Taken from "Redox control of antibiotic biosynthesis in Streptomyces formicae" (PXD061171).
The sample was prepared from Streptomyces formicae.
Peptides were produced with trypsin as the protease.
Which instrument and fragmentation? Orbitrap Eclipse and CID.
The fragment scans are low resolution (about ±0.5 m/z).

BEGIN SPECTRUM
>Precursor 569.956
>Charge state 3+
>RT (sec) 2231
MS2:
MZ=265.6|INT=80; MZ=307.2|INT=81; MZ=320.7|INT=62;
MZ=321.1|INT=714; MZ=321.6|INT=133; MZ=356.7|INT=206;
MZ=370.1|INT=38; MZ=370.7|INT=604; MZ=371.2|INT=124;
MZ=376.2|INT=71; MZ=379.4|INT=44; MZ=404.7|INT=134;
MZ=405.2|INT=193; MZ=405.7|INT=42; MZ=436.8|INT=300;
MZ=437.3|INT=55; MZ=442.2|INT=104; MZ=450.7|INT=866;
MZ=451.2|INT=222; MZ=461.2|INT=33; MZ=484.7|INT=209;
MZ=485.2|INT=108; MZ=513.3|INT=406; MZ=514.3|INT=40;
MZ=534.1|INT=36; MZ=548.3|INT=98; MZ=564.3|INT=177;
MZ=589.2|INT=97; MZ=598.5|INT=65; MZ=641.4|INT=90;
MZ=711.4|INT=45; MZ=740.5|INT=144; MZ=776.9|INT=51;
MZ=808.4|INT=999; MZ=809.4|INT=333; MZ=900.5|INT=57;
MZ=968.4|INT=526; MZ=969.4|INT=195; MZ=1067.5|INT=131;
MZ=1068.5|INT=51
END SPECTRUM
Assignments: 461.2 is y4 | 548.3 is y5 +S | 711.4 is y6 +Y | 808.4 is y7 +P | 405.2 is y7++ | 968.4 is y8 +C[+57.0215] | 484.7 is y8++ | 1067.5 is y9 +V | 534.1 is y9++ | 598.5 is y10++ +Q | 376.2 is b1 +[+304.2071]-A | 513.3 is b2 +H | 641.4 is b3 +Q | 321.1 is b3++ | 740.5 is b4 +V | 370.7 is b4++ | 900.5 is b5 +C[+57.0215] | 450.7 is b5++ | 589.2 is y10-H2O++ | 564.3 is prec-H2O+++ | 514.3 is b2 13C | 809.4 is y7 13C | 969.4 is y8 13C | 1068.5 is y9 13C
Call: [+304.2071]-AHQVC[+57.0215]PYSNATR
Match confidence: very high
Also possible: n/a
Molecular formula: C66[13C]7H115N21[15N]2O22S | Monoisotopic mass: 1706.8483 Da | Share of listed intensity explained: 78% | Bonds covered: 8 of 11 | Source protein: Organic hydroperoxide resistance protein (KY5_2484c, A0A291Q7C5) | Residues whose order the peaks leave open: N9-R12